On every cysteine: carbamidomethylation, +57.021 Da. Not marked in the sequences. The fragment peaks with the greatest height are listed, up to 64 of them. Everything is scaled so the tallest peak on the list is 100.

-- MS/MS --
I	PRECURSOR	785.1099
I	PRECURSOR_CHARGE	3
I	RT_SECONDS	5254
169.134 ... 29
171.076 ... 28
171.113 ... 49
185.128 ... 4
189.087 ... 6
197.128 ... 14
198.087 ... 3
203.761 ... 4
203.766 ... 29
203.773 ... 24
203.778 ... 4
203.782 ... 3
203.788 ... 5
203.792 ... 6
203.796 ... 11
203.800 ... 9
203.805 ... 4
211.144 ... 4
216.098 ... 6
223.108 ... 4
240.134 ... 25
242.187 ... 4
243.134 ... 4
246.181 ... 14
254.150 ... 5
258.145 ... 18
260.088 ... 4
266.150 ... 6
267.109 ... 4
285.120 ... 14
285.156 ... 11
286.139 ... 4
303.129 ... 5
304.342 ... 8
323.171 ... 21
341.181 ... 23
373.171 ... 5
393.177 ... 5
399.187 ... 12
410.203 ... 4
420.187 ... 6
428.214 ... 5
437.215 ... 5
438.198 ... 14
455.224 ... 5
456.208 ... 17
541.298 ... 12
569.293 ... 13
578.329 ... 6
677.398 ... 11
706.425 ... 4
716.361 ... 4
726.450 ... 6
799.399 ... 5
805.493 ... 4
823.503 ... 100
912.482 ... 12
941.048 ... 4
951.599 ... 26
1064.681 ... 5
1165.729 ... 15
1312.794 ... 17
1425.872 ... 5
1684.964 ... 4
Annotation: 246.181 (y2), 726.450 (y7), 823.503 (y8), 951.599 (y9), 1064.681 (y10), 1165.729 (y11), 1312.794 (y12), 1425.872 (y13), 1684.964 (y16), 941.048 (y18(2+)), 171.113 (b2), 258.145 (b3), 240.134 (b3-H2O), 341.181 (b4-H2O), 455.224 (b5-H2O), 456.208 (b5-NH3), 169.134 (int. PV-CO), 171.076 (int. ST-H2O), 189.087 (int. ST), 197.128 (int. PV), 198.087 (int. TN-H2O), 216.098 (int. TN), 242.187 (int. IK), 260.088 (int. SDG), 285.120 (int. STN-H2O), 285.156 (int. GLN), 286.139 (int. DGI), 303.129 (int. STN), 373.171 (int. SDGI), 399.187 (int. PVSD), 569.293 (int. PVSDGI), 578.329 (int. PPGLNV)
ID: GLSTNPVSDGIFTIKPPGLNVVK
Estimated probability: 99%
Competing matches: -
Chemical formula: C107H177N27O32 | Monoisotopic mass: 2352.3053 Da | Error: +1.1 ppm | Cleavages seen: 12 of 22 | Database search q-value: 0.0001 | Precursor neutral mass: 2352.308 Da | Residues whose order the peaks leave open: G1-L2, T4-N5, P6-V7, S8-G10, P17-V21, V22-K23

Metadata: The digestion used trypsin. The spectra were recorded on Q Exactive.